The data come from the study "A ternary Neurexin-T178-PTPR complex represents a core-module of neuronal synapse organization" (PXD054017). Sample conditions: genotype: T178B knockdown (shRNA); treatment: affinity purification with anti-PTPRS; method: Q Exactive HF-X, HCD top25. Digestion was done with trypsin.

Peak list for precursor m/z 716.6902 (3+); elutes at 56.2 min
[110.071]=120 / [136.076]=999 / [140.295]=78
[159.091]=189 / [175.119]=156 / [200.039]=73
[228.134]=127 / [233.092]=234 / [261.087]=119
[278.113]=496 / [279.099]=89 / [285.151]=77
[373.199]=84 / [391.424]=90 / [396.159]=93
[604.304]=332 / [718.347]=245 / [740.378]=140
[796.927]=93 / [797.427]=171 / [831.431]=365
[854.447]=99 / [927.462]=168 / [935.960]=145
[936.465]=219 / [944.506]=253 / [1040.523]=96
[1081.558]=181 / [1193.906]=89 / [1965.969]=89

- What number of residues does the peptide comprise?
  It contains 19 residues.

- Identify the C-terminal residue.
  Arginine (R)

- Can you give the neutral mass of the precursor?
  Take the m/z, subtract 1.00728, multiply what remains by 3, and you get 2147.049 Da.

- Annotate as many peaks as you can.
  110.071 immonium H | 136.076 immonium Y | 175.119 y1 | 228.134 int(LN) | 261.087 b2-NH3 | 278.113 b2 | 279.099 int(YD) | 604.304 y6 | 718.347 y7 | 740.378 y14^2 | 796.927 y15^2 | 797.427 y15^2 M+1 | 831.431 y8 | 854.447 y16^2 | 927.462 y17-NH3^2 | 935.960 y17^2 | 936.465 y17^2 M+1 | 944.506 y9

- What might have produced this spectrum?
  YNYDLNGNLHLLNPSSSAR (0.99)